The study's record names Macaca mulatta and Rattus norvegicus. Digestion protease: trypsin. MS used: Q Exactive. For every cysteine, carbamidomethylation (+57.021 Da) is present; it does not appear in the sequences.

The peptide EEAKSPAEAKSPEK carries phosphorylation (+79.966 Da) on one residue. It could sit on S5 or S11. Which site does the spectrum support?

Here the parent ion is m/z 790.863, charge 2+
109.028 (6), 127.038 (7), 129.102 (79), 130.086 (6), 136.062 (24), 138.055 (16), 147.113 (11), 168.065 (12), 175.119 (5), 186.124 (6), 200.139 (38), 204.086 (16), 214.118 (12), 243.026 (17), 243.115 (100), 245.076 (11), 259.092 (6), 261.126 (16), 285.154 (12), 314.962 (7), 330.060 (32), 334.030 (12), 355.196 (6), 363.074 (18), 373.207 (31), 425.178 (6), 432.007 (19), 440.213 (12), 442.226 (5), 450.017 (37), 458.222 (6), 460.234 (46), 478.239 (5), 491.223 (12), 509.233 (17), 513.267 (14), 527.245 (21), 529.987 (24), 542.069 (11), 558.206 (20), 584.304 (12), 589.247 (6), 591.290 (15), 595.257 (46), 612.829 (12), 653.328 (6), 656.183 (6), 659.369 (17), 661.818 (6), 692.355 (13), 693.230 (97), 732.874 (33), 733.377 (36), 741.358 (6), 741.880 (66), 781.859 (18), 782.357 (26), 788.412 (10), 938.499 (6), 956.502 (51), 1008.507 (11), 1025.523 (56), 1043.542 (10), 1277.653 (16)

The site of modification is S5; the peptide is EEAKS(ph)PAEAKSPEK. The observation of y4 at 460.234, y6 at 659.369 and y9 at 956.502 is consistent with S5 and inconsistent with S11.

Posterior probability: 0.99
Annotation:
  147.113 y1
  373.207 y3
  460.234 y4
  659.369 y6
  788.412 y7
  956.502 y9
  661.818 y12++
  259.092 b2
  458.222 b4
  129.102 y1-H2O
  130.086 y1-NH3
  355.196 y3-H2O
  442.226 y4-H2O
  938.499 y9-H2O
  1025.523 y10-H3PO4
  513.267 y10-H3PO4++
  612.829 y12-H3PO4++
  440.213 b4-H2O
  527.245 b5-H3PO4
  741.880 precursor-H3PO4++
  781.859 precursor-H2O++
  584.304 int PAEAKS
  782.357 precursor-H2O++ 13C